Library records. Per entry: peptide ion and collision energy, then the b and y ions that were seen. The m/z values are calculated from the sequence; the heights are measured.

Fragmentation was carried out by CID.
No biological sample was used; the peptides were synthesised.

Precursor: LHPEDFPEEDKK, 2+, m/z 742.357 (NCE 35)
251.150 26 b2
275.208 3 y2
348.203 1 b3
370.174 1 b6++
373.190 1 y6++
390.235 1 y3
446.724 1 y7++
477.246 1 b4
483.222 1 b8++
504.238 1 y8++
519.277 2 y4
547.743 1 b9++
568.759 1 y9++
592.273 8 b5
605.257 1 b10++
617.285 18 y10++
648.320 1 y5
669.304 2 b11++
685.815 6 y11++
745.373 1 y6
836.394 1 b7
892.441 10 y7
965.436 2 b8
1007.468 2 y8
1094.479 2 b9
1136.511 1 y9
1209.506 8 b10
1233.563 100 y10
1337.601 3 b11
1370.622 1 y11

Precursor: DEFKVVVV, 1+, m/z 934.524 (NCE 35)
316.223 1 y3
392.145 5 b3
415.292 1 y4
520.240 11 b4
543.386 1 y5
619.309 38 b5
690.455 12 y6
718.377 63 b6
817.445 100 b7
819.497 4 y7

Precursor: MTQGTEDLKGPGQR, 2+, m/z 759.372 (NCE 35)
233.095 1 b2
303.178 1 y2
360.199 1 y3
361.154 2 b3
378.230 1 y7++
418.175 6 b4
457.252 18 y4
500.265 2 y9++
514.273 100 y5
519.223 3 b5
531.250 4 b10++
550.788 3 y10++
579.299 9 y11++
579.777 9 b11++
608.287 2 b12++
642.368 26 y6
643.328 20 y12++
648.266 2 b6
693.852 22 y13++
755.452 6 y7
763.293 1 b7
870.479 18 y8
876.377 10 b8
999.522 14 y9
1004.472 8 b9
1061.493 10 b10
1100.569 7 y10
1157.591 23 y11
1158.546 11 b11
1215.567 1 b12
1285.650 3 y12
1343.626 4 b13
1386.697 1 y13

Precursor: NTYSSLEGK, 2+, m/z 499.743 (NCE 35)
147.113 1 y1
204.134 5 y2
216.098 28 b2
223.634 1 y4++
267.150 1 y5++
333.177 5 y3
379.161 13 b3
392.198 4 y7++
442.722 10 y8++
446.261 4 y4
466.193 4 b4
533.293 9 y5
553.225 1 b5
620.325 43 y6
666.309 2 b6
783.388 100 y7
795.352 4 b7
852.373 1 b8
884.436 2 y8

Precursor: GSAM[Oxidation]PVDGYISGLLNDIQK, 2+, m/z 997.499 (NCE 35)
363.133 11 b4
388.255 5 y3
460.186 2 b5
494.277 1 y9++
503.282 11 y4
559.254 10 b6
617.325 27 y5
632.351 1 y11++
660.862 1 y12++
674.281 23 b7
718.375 1 y13++
730.409 49 y6
731.303 14 b8
767.909 1 y14++
816.436 53 y15++
843.493 7 y7
889.953 32 y16++
894.366 19 b9
900.515 45 y8
925.472 9 y17++
987.547 80 y9
1007.450 5 b10
1094.482 13 b11
1100.631 56 y10
1151.504 2 b12
1263.694 19 y11
1264.588 21 b13
1320.716 94 y12
1377.672 10 b14
1435.743 55 y13
1491.715 7 b15
1534.811 6 y14
1606.742 8 b16
1631.864 100 y15
1719.826 5 b17
1778.899 1 y16
1847.884 7 b18

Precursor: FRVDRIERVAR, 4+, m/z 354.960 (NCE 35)
123.582 1 y2++
173.116 1 y3++
175.119 6 y1
202.126 1 b3++
225.463 1 b5+++
246.156 8 y2
248.489 1 y6+++
251.166 20 y4++
259.640 1 b4++
300.523 100 y7+++
304.177 7 b2
306.171 1 b7+++
315.688 11 y5++
337.690 11 b5++
338.865 4 y8+++
345.224 13 y3
358.205 3 b8+++
372.230 42 y6++
391.228 3 b9+++
394.232 5 b6++
403.245 1 b3
414.907 6 b10+++
423.921 1 y10+++
450.280 3 y7++
458.754 17 b7++
501.326 2 y4
507.794 1 y8++
518.272 20 b4
536.804 1 b8++
557.328 1 y9++
586.338 1 b9++
621.857 1 b10++
630.368 1 y5
635.379 1 y10++
674.373 1 b5
743.452 1 y6
916.500 1 b7

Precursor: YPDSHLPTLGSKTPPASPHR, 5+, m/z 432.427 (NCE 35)
137.082 1 y3+++
166.092 1 y4+++
175.119 4 y1
205.119 11 y3++
222.122 1 y6+++
248.635 8 y4++
254.473 5 y7+++
261.123 5 b2
284.154 2 y5++
288.156 3 y8+++
300.624 9 b5++
312.178 5 y2
332.680 5 y6++
357.166 24 b6++
376.150 10 b3
378.872 9 y11+++
381.206 28 y7++
405.693 3 b7++
409.231 28 y3
416.567 5 y12+++
432.891 1 b12+++
456.217 3 b8++
463.182 3 b4
466.574 6 b13+++
482.600 100 y14+++
496.263 15 y4
520.295 14 y15+++
531.275 6 b15+++
539.294 9 y10++
541.269 1 b10++
554.954 21 b16+++
567.300 12 y5
567.804 12 y11++
583.965 10 b17+++
584.785 6 b11++
594.992 3 y17+++
600.241 33 b5
616.316 2 b18+++
624.346 9 y12++
633.334 3 y18+++
648.833 7 b12++
664.353 6 y6
665.685 3 y19+++
674.870 5 y13++
699.357 3 b13++
713.325 4 b6
723.397 2 y14++
747.883 1 b14++
761.405 2 y7
796.409 1 b15++
831.928 1 b16++
862.453 1 y8
911.426 1 b8
1024.510 1 b9
1081.531 1 b10
1168.563 1 b11

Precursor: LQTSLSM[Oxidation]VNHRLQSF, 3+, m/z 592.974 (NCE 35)
166.086 1 y1
242.150 12 b2
253.118 1 y2
343.198 2 b3
381.177 1 y3
394.214 1 y6++
430.230 1 b4
451.236 1 y7++
494.261 1 y4
500.770 2 y8++
543.314 4 b5
564.279 1 b10++
574.287 2 y9++
617.803 4 y10++
630.346 1 b6
642.330 2 b11++
650.362 1 y5
674.346 5 y11++
698.872 1 b12++
717.862 26 y12++
762.901 2 b13++
768.385 100 y13++
777.381 1 b7
787.421 1 y6
806.417 1 b14++
832.415 6 y14++
876.450 1 b8
901.464 1 y7
990.492 1 b9
1000.532 1 y8
1147.568 1 y9
1283.652 1 b11

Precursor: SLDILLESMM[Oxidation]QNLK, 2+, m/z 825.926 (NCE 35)
260.197 3 y2
316.150 11 b3
374.240 12 y3
429.234 13 b4
498.728 1 y8++
502.298 21 y4
542.318 26 b5
555.270 2 y9++
611.812 3 y10++
649.334 50 y5
655.403 27 b6
668.354 5 y11++
725.868 5 y12++
780.374 42 y6
782.410 4 y13++
784.445 43 b7
867.406 100 y7
871.477 16 b8
996.449 93 y8
1002.518 10 b9
1109.533 62 y9
1149.553 21 b10
1222.617 26 y10
1277.612 15 b11
1335.701 2 y11
1391.655 11 b12
1450.728 1 y12
1504.739 32 b13
1563.812 1 y13

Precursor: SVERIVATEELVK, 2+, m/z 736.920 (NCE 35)
246.181 10 y2
316.150 2 b3
359.265 15 y3
378.224 2 b7++
395.221 2 y7++
472.251 11 b4
488.308 21 y4
493.269 4 b9++
501.298 4 y9++
557.791 24 b10++
579.348 26 y10++
585.336 10 b5
614.333 18 b11++
617.350 14 y5
684.404 53 b6
693.404 20 y12++
718.398 57 y6
755.441 27 b7
789.435 20 y7
856.489 24 b8
888.504 16 y8
985.531 53 b9
1001.588 15 y9
1114.574 100 b10
1157.689 2 y10
1227.658 98 b11
1286.731 1 y11
1326.726 84 b12

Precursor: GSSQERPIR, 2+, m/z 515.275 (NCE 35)
175.119 67 y1
271.182 8 y4++
288.203 3 y2
323.151 7 b6++
360.151 5 b4
385.256 42 y3
428.220 6 b8++
443.249 2 y7++
486.765 87 y8++
541.357 1 y4
645.295 100 b6
670.399 10 y5
742.348 35 b7
798.458 2 y6
855.432 67 b8
885.490 1 y7
972.522 2 y8

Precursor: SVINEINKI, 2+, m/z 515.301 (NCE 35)
187.108 35 b2
244.166 2 y4++
260.197 18 y2
300.192 21 b3
365.708 1 y6++
374.240 27 y3
414.235 9 b4
422.250 62 y7++
449.753 100 b8++
471.785 2 y8++
487.324 24 y4
543.277 22 b5
616.366 13 y5
656.361 21 b6
730.409 73 y6
770.404 24 b7
843.493 76 y7
898.499 74 b8
942.562 1 y8

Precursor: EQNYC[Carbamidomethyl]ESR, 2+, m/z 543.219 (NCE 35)
175.119 7 y1
258.108 3 b2
262.151 29 y2
276.116 1 y4++
372.151 1 b3
391.194 28 y3
414.669 15 y6++
478.698 2 y7++
535.215 13 b4
551.224 100 y4
695.245 1 b5
714.288 24 y5
824.288 1 b6
828.331 24 y6
911.320 2 b7
956.389 2 y7